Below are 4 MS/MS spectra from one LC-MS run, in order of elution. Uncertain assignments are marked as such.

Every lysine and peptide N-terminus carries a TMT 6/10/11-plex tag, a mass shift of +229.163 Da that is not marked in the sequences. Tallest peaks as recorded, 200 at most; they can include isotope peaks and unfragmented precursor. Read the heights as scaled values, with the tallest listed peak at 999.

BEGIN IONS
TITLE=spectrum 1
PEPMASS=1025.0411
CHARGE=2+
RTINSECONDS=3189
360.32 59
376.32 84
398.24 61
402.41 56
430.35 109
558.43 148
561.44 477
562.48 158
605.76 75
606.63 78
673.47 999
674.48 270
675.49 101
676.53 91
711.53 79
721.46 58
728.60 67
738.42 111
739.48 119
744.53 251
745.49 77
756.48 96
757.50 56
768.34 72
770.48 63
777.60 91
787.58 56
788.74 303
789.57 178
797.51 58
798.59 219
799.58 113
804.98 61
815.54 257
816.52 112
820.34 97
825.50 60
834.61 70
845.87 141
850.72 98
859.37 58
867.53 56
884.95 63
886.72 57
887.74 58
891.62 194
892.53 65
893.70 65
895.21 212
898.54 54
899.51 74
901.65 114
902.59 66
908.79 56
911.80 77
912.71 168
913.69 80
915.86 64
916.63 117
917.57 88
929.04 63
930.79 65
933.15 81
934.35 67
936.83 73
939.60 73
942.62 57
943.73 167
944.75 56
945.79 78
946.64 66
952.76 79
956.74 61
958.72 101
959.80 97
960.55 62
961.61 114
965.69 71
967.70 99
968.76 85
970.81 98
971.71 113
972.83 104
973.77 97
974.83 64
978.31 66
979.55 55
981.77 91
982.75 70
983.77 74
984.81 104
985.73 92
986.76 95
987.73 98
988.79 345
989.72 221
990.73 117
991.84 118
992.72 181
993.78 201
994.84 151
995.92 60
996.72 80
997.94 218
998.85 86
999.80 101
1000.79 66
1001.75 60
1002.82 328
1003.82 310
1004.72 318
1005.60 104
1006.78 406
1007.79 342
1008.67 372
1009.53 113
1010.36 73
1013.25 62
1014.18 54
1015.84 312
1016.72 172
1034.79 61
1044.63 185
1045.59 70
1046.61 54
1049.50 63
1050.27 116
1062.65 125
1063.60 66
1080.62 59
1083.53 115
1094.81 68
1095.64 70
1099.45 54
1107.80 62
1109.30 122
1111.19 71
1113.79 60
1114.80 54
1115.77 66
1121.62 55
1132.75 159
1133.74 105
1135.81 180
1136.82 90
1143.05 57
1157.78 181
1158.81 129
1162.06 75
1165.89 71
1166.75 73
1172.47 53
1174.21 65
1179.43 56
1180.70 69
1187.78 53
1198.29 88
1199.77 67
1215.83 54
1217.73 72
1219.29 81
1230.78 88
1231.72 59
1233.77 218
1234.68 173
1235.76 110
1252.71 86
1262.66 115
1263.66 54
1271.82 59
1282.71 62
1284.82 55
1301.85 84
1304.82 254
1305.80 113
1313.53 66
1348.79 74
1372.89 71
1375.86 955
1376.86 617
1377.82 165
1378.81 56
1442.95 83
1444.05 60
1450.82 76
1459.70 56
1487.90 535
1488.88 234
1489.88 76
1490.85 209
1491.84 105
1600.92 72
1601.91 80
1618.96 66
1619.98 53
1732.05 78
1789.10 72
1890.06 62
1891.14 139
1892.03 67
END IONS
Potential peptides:
  SLQDAATQLNTN[Deamidated]LSSVR via the M+1 peak | 90%
Source protein: Prominin-1 (Prom1, O54990)
Protein positions: 280-296
Neutral mass: 2048.068 Da (M+1 peak)
Interpreted peaks: 561.44 y5, 777.60 y7, 891.62 y8, 1004.72 y9, 1132.75 y10, 1233.77 y11, 1304.82 y12, 1375.86 y13, 1490.85 y14, 1618.96 y15, 1732.05 y16, 558.43 b3, 673.47 b4, 744.53 b5, 815.54 b6, 916.63 b7, 1044.63 b8, 1157.78 b9, 1271.82 b10, 1372.89 b11, 1487.90 b12, 1115.77 y10-NH3, 1215.83 y11-H2O, 1601.91 y15-NH3, 797.51 b6-H2O, 798.59 b6-NH3, 898.54 b7-H2O, 899.51 b7-NH3, 402.41 a2, 787.58 a6, 430.35 b2 or y4-H2O, 1015.84 parent-H2O^2, 562.48 y5 isotope, 674.48 b4 isotope, 745.49 b5 isotope, 799.58 b6-NH3 isotope, 816.52 b6 isotope, 892.53 y8 isotope, 917.57 b7 isotope, 1005.60 y9 isotope, 1045.59 b8 isotope, 1133.74 y10 isotope, 1158.81 b9 isotope, 1234.68 y11 isotope, 1305.80 y12 isotope, 1376.86 y13 isotope, 1488.88 b12 isotope, 1491.84 y14 isotope, 1619.98 y15 isotope

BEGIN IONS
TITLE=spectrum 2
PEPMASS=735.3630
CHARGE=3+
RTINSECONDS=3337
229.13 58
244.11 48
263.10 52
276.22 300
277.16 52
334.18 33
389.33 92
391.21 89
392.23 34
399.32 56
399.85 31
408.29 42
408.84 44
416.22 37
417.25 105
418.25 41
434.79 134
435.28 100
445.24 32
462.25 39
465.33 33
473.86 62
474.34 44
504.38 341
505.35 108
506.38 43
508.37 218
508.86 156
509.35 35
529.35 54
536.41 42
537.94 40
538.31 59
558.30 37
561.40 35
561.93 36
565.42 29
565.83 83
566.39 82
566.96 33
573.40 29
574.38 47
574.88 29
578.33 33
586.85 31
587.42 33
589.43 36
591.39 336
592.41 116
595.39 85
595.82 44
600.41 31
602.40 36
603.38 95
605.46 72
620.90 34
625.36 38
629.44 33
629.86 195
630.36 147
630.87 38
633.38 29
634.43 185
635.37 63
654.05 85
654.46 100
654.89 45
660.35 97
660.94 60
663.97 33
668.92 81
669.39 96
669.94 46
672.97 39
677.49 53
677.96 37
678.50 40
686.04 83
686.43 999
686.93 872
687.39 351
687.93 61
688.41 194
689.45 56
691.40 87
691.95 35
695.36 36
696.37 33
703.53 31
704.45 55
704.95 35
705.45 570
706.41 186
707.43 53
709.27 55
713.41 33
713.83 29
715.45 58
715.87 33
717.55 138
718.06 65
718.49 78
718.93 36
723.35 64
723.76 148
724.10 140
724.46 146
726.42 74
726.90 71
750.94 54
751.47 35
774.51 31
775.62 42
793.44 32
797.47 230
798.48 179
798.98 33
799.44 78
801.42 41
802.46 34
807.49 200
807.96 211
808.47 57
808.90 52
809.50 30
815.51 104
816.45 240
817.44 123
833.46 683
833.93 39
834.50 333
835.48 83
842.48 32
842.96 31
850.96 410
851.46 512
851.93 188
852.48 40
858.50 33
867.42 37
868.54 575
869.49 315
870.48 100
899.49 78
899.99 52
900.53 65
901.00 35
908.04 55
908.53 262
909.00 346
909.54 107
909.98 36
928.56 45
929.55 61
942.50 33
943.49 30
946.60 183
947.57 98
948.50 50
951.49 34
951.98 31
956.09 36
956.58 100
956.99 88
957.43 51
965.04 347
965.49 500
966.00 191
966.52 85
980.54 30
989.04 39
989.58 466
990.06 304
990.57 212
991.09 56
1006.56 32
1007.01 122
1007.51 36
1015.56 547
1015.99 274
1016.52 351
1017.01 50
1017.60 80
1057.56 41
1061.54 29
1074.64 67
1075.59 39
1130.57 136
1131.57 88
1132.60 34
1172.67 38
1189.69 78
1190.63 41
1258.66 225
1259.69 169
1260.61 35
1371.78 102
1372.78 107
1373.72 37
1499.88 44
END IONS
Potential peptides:
  AGFEYAFDQLQNSN[Deamidated]ITR | 98%
Source protein: Voltage-dependent calcium channel subunit alpha-2/delta-2 (Cacna2d2, Q6PHS9)
Protein positions: 376-392
Neutral mass: 2203.067 Da
Interpreted peaks: 276.22 y2, 389.33 y3, 504.38 y4, 591.39 y5, 705.45 y6, 833.46 y7, 417.25 y7^2, 946.60 y8, 1074.64 y9, 1189.69 y10, 595.39 y10^2, 668.92 y11^2, 634.43 b4, 797.47 b5, 868.54 b6, 1130.57 b8, 565.83 b8^2, 1258.66 b9, 629.86 b9^2, 1371.78 b10, 686.43 b10^2, 1499.88 b11, 807.49 b12^2, 908.53 b14^2, 965.04 b15^2, 573.40 y5-H2O, 815.51 y7-H2O, 816.45 y7-NH3, 1015.56 b7 or b16^2, 592.41 y5 isotope, 635.37 b4 isotope, 706.41 y6 isotope, 817.44 y7-NH3 isotope, 869.49 b6 isotope, 947.57 y8 isotope, 1075.59 y9 isotope, 1131.57 b8 isotope, 1190.63 y10 isotope, 1259.69 b9 isotope, 1372.78 b10 isotope

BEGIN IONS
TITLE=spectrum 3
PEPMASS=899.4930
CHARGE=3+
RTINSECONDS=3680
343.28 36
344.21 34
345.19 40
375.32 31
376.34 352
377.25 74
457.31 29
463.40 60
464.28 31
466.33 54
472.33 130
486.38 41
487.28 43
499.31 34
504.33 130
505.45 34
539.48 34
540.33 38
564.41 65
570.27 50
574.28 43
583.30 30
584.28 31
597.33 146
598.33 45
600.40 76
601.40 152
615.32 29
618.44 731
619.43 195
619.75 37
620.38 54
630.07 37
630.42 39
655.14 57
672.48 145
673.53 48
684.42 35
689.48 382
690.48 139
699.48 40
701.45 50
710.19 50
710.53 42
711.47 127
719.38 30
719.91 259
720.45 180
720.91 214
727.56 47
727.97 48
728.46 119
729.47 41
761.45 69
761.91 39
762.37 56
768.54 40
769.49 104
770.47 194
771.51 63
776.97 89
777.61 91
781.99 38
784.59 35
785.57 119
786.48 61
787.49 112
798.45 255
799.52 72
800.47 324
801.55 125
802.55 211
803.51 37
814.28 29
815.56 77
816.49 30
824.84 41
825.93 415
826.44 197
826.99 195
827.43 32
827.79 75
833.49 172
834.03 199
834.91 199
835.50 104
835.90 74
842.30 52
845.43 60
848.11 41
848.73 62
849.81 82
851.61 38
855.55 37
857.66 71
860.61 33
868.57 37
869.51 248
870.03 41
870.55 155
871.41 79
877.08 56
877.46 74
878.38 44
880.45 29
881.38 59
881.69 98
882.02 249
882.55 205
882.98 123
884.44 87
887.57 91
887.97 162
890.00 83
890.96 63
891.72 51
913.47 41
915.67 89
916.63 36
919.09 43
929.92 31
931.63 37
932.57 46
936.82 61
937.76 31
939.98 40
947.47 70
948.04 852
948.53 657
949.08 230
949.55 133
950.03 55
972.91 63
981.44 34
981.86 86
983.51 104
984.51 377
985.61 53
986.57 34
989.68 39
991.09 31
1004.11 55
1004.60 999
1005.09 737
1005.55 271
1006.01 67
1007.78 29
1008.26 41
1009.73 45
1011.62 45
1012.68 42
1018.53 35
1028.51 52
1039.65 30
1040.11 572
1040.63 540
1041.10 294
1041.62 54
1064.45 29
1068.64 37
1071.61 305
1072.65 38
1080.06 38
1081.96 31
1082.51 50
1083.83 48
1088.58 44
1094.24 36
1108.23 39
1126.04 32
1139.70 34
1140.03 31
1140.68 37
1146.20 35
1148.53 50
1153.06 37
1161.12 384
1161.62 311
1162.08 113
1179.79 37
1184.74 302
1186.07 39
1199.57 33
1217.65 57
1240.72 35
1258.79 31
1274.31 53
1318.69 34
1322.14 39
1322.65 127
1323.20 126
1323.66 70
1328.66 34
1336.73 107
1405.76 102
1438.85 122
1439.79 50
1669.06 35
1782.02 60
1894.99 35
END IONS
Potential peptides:
  LEPNSVDPEN[Deamidated]ITEILIANQK | 75%
  LEPN[Deamidated]SVDPENITEILIANQK | 10%
Too few site-determining ions to place the modification firmly.
Source protein: BDNF/NT-3 growth factors receptor (Ntrk2, P15209)
Protein positions: 58-77
Neutral mass: 2695.457 Da
Interpreted peaks for the first candidate: 376.34 y1, 504.33 y2, 618.44 y3, 689.48 y4, 802.55 y5, 915.67 y6, 1258.79 y9, 343.28 b1, 472.33 b2, 770.47 b5, 869.51 b6, 984.51 b7, 1438.85 b11, 719.91 b11^2, 834.91 b13^2, 1782.02 b14, 1894.99 b15, 948.04 b15^2, 1004.60 b16^2, 1040.11 b17^2, 1161.12 b19^2, 486.38 y2-H2O, 601.40 y3-NH3, 672.48 y4-NH3, 785.57 y5-NH3, 1139.70 y8-H2O, 825.93 b13-H2O^2, 882.55 b14-H2O^2, 377.25 y1 isotope, 505.45 y2 isotope, 619.43 y3 isotope, 673.53 y4-NH3 isotope, 690.48 y4 isotope, 771.51 b5 isotope, 786.48 y5-NH3 isotope, 803.51 y5 isotope, 916.63 y6 isotope, 985.61 b7 isotope, 1439.79 b11 isotope

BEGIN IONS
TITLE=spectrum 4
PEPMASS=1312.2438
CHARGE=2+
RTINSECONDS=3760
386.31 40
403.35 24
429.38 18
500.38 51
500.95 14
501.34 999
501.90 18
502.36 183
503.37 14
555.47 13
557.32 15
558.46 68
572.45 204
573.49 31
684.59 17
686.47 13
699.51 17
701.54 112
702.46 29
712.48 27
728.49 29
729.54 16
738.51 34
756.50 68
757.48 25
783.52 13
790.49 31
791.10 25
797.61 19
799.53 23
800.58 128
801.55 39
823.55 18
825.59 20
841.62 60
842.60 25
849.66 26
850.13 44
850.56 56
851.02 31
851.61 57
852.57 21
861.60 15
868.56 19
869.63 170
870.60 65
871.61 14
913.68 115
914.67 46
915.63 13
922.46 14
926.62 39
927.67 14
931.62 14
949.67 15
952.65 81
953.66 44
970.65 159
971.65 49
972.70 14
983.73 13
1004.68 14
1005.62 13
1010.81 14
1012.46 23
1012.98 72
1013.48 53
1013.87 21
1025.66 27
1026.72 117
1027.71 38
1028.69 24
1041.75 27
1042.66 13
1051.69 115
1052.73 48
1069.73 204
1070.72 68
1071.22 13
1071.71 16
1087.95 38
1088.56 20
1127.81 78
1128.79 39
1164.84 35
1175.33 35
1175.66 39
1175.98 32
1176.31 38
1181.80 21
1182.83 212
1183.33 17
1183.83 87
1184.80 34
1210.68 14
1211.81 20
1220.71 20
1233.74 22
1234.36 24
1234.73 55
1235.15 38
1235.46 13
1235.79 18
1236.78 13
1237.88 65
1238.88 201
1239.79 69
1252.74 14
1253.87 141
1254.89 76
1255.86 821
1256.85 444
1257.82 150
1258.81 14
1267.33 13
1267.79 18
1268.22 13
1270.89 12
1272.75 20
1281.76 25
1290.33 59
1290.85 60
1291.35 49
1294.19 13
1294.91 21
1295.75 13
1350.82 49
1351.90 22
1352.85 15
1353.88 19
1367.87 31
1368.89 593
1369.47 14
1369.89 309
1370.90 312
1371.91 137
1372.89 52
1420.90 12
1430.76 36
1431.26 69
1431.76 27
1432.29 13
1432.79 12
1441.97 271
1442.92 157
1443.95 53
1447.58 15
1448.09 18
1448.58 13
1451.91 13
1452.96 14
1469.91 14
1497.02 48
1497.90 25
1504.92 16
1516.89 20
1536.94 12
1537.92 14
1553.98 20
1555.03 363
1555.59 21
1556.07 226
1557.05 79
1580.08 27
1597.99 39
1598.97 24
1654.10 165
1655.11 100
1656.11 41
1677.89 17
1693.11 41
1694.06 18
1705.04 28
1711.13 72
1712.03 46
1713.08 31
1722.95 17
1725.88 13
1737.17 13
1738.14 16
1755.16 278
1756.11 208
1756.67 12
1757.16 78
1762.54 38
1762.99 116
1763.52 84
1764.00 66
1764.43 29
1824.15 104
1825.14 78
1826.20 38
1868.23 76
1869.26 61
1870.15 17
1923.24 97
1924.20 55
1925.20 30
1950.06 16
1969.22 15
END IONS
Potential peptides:
  GVDGPTLTVLAN[Deamidated]QTLLVEGQVIR | 98%
Source protein: Seizure 6-like protein (Sez6l, Q6P1D5)
Protein positions: 279-301
Neutral mass: 2622.473 Da
Interpreted peaks: 572.45 y5, 701.54 y6, 800.58 y7, 913.68 y8, 1026.72 y9, 1127.81 y10, 1255.86 y11, 1370.90 y12, 1441.97 y13, 1555.03 y14, 1654.10 y15, 1755.16 y16, 1868.23 y17, 386.31 b2, 501.34 b3, 558.46 b4, 756.50 b6, 869.63 b7, 970.65 b8, 1069.73 b9, 1182.83 b10, 1253.87 b11, 1368.89 b12, 1497.02 b13, 1597.99 b14, 1711.13 b15, 1824.15 b16, 1923.24 b17, 1237.88 y11-H2O, 1238.88 y11-NH3, 738.51 b6-H2O, 851.61 b7-H2O, 952.65 b8-H2O, 1051.69 b9-H2O, 1164.84 b10-H2O, 1350.82 b12-H2O, 1693.11 b15-H2O, 728.49 a6, 841.62 a7, 1041.75 a9, 573.49 y5 isotope, 702.46 y6 isotope, 757.48 b6 isotope, 801.55 y7 isotope, 852.57 b7-H2O isotope, 870.60 b7 isotope, 914.67 y8 isotope, 971.65 b8 isotope, 1027.71 y9 isotope, 1070.72 b9 isotope, 1128.79 y10 isotope, 1239.79 y11-NH3 isotope, 1254.89 b11 isotope, 1256.85 y11 isotope, 1371.91 y12 isotope, 1442.92 y13 isotope, 1497.90 b13 isotope, 1598.97 b14 isotope, 1655.11 y15 isotope, 1712.03 b15 isotope, 1756.11 y16 isotope, 1825.14 b16 isotope, 1869.26 y17 isotope, 1924.20 b17 isotope

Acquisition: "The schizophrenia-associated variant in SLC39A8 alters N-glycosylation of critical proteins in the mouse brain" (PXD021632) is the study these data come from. Sample source (organism): Mus musculus. The sample: material: cerebral cortex; time: adult; extract: N-glycopeptides (HILIC and multi-lectin enrichment, PNGase F deglycosylated); fraction: 9. enzyme=trypsin. Spectra were acquired by CID fragmentation; the instrument was Orbitrap Fusion Lumos. Expect fragment mass errors of up to 0.5 m/z.